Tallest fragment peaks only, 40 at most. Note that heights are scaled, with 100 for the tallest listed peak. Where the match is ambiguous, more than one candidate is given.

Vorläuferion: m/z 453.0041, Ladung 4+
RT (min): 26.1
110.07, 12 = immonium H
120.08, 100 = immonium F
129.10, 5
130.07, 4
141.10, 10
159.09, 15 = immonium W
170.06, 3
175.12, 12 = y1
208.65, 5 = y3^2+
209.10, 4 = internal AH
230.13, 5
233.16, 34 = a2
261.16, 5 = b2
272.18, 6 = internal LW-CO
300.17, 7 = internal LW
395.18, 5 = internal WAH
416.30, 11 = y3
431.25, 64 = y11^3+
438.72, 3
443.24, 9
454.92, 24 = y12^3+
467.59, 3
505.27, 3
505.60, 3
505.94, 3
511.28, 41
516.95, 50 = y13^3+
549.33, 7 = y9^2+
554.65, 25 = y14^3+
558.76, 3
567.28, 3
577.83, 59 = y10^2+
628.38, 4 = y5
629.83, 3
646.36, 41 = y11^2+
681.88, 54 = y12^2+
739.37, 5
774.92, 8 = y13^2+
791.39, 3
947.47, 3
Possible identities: {"FLWAHGAERLPDLKR": "firm"}
Chemical formula: C84H129N25O20; Theoretical neutral mass: 1807.9846 Da; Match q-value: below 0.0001; Protein match: RNA helicase (Amuc_0808, B2UQA6); Position in protein: 1130-1144; Measured neutral mass: 1807.987 Da; Order not shown by the fragments: A7-L10, P11-D12, L13-K14

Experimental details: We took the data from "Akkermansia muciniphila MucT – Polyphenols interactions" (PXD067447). This sample is of Akkermansia muciniphila ATCC BAA-835 origin. Sample conditions: strain: MucT (ATCC BAA-835); material: cells; medium: basal medium; treatment: vehicle control; time: 12 h. The protease used was trypsin. Acquisition: HCD on Orbitrap Exploris 480.